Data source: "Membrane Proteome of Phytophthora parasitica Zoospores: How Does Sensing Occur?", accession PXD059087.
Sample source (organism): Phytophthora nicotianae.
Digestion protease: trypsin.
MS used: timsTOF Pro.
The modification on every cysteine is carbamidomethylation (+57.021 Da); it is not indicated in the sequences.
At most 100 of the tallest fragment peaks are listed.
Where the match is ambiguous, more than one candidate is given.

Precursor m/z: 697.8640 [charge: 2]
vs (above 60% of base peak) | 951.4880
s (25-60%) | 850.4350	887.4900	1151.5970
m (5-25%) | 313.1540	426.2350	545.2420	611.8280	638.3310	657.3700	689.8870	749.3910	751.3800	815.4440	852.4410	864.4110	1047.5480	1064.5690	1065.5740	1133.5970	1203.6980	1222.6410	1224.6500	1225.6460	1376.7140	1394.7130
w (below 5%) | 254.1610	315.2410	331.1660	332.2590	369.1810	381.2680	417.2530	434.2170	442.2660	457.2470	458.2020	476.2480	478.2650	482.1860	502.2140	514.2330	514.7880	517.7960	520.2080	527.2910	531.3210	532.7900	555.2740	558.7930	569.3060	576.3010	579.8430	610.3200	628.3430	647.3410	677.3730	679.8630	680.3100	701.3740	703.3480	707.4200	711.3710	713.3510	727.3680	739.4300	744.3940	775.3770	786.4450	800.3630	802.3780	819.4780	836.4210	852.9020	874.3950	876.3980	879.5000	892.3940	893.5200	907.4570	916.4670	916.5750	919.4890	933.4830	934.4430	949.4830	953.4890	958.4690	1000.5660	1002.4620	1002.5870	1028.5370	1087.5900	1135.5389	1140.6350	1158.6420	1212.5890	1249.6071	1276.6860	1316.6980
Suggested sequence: TAASLTTM[+15.9949]AAEALK (prob. 0.99)
PTMs: oxidation on M8 | Elemental formula: C58H103N15O22S | Calculated monoisotopic mass: 1393.7123 Da | Precursor mass error: +0.8 ppm | Intensity explained: 58% | Backbone bonds with an ion: 9 of 13 | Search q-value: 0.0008 | Neutral mass: 1393.713 Da
Matched peaks:
| m/z | ion |
|---|---|
| 313.1540 | b4-H2O |
| 331.1660 | b4 |
| 426.2350 | b5-H2O |
| 442.2660 | y4-H2O |
| 476.2480 | y9^2 |
| 527.2910 | b6-H2O |
| 531.3210 | y5 |
| 532.7900 | y10^2 |
| 576.3010 | y11^2 |
| 611.8280 | y12^2 |
| 628.3430 | b7-H2O |
| 638.3310 | y13-H2O^2 |
| 647.3410 | y13^2 |
| 749.3910 | y7 |
| 775.3770 | b8-H2O |
| 786.4450 | y8-CH4SO |
| 836.4210 | a9 |
| 850.4350 | y8 |
| 864.4110 | b9 |
| 887.4900 | y9-CH4SO |
| 933.4830 | y9-H2O |
| 934.4430 | y9-NH3 |
| 951.4880 | y9 |
| 1047.5480 | y10-NH3 |
| 1064.5690 | y10 |
| 1065.5740 | y10 iso1 |
| 1133.5970 | y11-H2O |
| 1135.5389 | b12 |
| 1151.5970 | y11 |
| 1158.6420 | y12-CH4SO |
| 1222.6410 | y12 |